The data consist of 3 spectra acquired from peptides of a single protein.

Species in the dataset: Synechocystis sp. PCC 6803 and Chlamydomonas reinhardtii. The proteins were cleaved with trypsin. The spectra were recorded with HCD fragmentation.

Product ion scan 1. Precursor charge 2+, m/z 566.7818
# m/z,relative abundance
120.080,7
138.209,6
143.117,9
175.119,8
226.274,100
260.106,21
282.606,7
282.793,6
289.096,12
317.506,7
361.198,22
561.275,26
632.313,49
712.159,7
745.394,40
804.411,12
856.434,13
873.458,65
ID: VC(cam)QLAAEWR [0.99]
Peak labels: 175.119 is y1+, 260.106 is b2+, 289.096 is internal C(cam)Q, 361.198 is y2+, 561.275 is y4+, 632.313 is y5+, 745.394 is y6+, 856.434 is y7-NH3+, 873.458 is y7+

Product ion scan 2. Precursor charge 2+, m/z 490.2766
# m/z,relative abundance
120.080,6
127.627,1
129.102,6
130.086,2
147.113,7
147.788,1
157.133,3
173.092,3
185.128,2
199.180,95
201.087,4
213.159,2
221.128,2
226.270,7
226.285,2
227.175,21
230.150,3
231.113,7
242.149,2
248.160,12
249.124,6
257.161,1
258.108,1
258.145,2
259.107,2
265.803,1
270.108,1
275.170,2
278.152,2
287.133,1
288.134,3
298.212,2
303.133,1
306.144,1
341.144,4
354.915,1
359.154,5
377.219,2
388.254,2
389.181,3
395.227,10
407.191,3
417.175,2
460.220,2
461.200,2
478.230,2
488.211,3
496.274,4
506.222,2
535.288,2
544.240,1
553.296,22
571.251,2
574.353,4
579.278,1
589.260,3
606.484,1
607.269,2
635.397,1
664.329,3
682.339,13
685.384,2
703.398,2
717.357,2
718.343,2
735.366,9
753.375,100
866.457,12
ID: LIAEGTFTK [0.99]
Peak labels: 120.080 is imm(F), 129.102 is y1-H2O+, 130.086 is y1-NH3+, 147.113 is y1+, 157.133 is internal IA-CO, 173.092 is internal AE-CO, 185.128 is internal IA, 199.180 is a2+, 201.087 is internal AE, 221.128 is internal TF-CO, 227.175 is b2+, 230.150 is y2-H2O+, 231.113 is internal TF-H2O, 248.160 is y2+, 249.124 is internal TF, 258.108 is internal AEG, 288.134 is internal GTF-H2O, 298.212 is b3+, 306.144 is internal GTF, 359.154 is internal AEGT, 377.219 is y3-H2O+, 395.227 is y3+, 407.191 is internal GTFT, 496.274 is y4+, 535.288 is y5-H2O+, 553.296 is y5+, 664.329 is y6-H2O+, 682.339 is y6+, 735.366 is y7-H2O+, 753.375 is y7+, 866.457 is y8+

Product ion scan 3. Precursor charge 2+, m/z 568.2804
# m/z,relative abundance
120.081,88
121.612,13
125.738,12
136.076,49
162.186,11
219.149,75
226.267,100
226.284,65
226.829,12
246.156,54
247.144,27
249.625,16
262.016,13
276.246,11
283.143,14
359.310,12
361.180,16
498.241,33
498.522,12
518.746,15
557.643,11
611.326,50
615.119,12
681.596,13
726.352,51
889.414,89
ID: VFYDLHDAR [0.99]
Peak labels: 120.081 is imm(F), 136.076 is imm(Y), 219.149 is a2+, 246.156 is y2+, 247.144 is b2+, 249.625 is y4++, 361.180 is y3+, 498.241 is y4+, 518.746 is y8++, 611.326 is y5+, 726.352 is y6+, 889.414 is y7+

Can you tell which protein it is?
2-oxoglutarate dehydrogenase, mitochondrial (CHLRE_12g537200v5, A0A2K3D581, Chlamydomonas reinhardtii).

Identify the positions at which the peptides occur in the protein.
VCQLAAEWR (483-491), LIAEGTFTK (541-549), VFYDLHDAR (923-931).

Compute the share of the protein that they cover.
27 of 1042 residues, which is 3%.